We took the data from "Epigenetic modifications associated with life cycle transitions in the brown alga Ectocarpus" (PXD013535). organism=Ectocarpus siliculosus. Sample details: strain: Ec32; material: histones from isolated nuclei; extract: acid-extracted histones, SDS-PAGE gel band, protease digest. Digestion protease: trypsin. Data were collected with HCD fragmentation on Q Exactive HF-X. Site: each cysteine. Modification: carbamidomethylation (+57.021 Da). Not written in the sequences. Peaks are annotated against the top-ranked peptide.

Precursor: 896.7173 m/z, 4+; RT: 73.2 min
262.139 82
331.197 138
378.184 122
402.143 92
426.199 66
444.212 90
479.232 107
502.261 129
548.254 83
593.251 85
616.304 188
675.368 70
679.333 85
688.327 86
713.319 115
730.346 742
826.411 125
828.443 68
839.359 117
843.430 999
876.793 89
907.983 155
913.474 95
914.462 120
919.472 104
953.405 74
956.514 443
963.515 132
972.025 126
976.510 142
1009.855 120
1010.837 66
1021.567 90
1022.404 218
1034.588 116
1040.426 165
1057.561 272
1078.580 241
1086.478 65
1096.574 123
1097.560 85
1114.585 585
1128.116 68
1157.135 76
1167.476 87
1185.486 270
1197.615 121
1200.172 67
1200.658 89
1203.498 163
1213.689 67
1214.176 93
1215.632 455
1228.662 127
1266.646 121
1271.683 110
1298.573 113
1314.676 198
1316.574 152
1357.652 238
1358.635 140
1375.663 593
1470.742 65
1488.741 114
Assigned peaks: 675.368: y6, 907.983: y16^2+, 972.025: y17^2+ +Q, 1021.567: y18^2+ +V, 1078.580: y19^2+ +N, 1128.116: y20^2+ +V, 1228.662: y23^2+ +GGS, 1314.676: y25^2+ +GD, 876.793: y25^3+, 919.472: y26^3+ +Q, 1009.855: y29^3+ +TGL, 444.212: b5, 828.443: b9, 956.514: b10 +Q, 963.515: y17-17^2+, 426.199: b5-18
ID: AGISDLTGLQGDGGSVNVQGEEQKKLDVISNDVLK
Probability: 90%
Molecular formula: C151H255N43O57 | Calculated monoisotopic mass: 3582.8377 Da | Precursor error: +0.7 ppm | Backbone bonds with an ion: 11 of 34 | Organism: Ectocarpus siliculosus | Residues the ladder does not order: A1-D5, T7-L9, G11-D12, G13-S15, G20-I29, S30-K35